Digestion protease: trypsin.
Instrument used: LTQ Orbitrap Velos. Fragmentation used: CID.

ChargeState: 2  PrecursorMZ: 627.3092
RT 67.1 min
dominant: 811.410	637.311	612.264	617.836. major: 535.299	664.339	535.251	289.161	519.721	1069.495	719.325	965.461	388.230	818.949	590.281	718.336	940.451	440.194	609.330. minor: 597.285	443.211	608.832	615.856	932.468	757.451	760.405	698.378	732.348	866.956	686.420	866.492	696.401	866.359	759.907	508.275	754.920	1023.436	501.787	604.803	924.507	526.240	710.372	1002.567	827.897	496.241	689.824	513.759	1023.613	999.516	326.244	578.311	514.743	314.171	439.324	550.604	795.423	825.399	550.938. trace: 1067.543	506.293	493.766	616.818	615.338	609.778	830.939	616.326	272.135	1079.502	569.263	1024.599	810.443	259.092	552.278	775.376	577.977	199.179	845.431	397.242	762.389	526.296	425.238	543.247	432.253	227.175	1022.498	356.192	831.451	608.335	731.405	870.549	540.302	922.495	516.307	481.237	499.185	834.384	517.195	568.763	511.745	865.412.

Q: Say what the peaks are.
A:
- 272.135: y2-NH3
- 289.161: y2
- 314.171: b3
- 388.230: y3
- 443.211: b4
- 526.240: y8-H2O(2+)
- 535.251: y8(2+)
- 535.299: y4
- 590.281: b5
- 664.339: y5
- 719.325: b6
- 811.410: y6
- 940.451: y7
- 965.461: b8
- 1069.495: y8
- 1079.502: b9

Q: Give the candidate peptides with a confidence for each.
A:
* AIEQ[+0.9840]FEFVNR (0.99)